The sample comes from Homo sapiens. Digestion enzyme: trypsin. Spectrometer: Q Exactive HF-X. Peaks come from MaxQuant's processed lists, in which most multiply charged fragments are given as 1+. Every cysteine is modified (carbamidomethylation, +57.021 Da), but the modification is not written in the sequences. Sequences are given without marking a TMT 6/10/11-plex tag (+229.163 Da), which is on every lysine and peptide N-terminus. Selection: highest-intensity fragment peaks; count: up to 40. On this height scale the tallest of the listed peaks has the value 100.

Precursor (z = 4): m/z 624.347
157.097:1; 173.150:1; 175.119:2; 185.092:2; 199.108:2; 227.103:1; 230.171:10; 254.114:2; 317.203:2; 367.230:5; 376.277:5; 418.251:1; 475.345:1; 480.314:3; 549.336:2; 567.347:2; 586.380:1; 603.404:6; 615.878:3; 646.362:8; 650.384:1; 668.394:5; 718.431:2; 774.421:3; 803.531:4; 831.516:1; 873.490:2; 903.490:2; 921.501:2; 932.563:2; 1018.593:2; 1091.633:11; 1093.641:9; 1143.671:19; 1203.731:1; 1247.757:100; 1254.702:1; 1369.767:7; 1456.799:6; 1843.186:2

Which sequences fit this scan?
HLSTPSSVSPEPQDSAKLR (prob. 0.99)

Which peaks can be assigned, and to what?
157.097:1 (none); 173.150:1 (none); 175.119:2 (y1); 185.092:2 (none); 199.108:2 (none); 227.103:1 (none); 230.171:10 (intact tag); 254.114:2 (none); 317.203:2 (none); 367.230:5 (b1); 376.277:5 (none); 418.251:1 (none); 475.345:1 (none); 480.314:3 (b2); 549.336:2 (b3-18); 567.347:2 (b3); 586.380:1 (none); 603.404:6 (none); 615.878:3 (none); 646.362:8 (none); 650.384:1 (b4-18); 668.394:5 (b4); 718.431:2 (none); 774.421:3 (none); 803.531:4 (y5); 831.516:1 (none); 873.490:2 (none); 903.490:2 (none); 921.501:2 (b7-18); 932.563:2 (none); 1018.593:2 (none); 1091.633:11 (none); 1093.641:9 (none); 1143.671:19 (y8); 1203.731:1 (none); 1247.757:100 (none); 1254.702:1 (y9-18); 1369.767:7 (y10); 1456.799:6 (y11); 1843.186:2 (none)

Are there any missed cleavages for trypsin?
The missed-cleavage count is 1, with no cut after K17.